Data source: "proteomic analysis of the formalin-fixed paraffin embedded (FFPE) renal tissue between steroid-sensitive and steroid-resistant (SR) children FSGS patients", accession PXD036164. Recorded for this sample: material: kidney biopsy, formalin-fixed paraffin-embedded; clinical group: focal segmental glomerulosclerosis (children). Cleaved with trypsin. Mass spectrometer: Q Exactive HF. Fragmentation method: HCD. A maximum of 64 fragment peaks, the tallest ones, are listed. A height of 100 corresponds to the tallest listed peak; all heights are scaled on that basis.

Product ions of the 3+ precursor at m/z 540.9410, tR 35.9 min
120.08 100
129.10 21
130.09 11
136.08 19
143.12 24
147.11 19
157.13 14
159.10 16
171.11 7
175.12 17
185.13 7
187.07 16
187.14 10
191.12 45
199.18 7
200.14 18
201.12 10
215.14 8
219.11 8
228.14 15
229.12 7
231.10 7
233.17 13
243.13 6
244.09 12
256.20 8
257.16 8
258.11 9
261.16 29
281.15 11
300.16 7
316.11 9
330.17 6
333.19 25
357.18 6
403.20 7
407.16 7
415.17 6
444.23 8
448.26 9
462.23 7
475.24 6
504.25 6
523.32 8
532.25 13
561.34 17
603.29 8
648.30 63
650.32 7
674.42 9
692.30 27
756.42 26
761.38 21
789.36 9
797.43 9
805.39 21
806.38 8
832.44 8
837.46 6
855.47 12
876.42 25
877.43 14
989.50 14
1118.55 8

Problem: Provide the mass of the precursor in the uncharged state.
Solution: The neutral mass is 1619.801 Da, from (m/z − 1.00728) × 3.

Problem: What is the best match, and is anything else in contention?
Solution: AFGGGLELALGC(cam)HYR, firm

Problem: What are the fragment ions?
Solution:
120.08 → immonium F
136.08 → immonium Y
175.12 → y1
191.12 → a2
219.11 → b2
228.14 → int GGL
300.16 → int GLE
357.18 → int GGLE
403.20 → y6 2+
475.24 → y3
692.30 → y5
805.39 → y6
876.42 → y7
989.50 → y8
1118.55 → y9
Likely also present: MATEVAADALGEEWK, 3+, precursor 540.93. Ions: y1 147.11, y2 333.19, y3 462.23, b6 603.29, y5 648.30, y6 761.38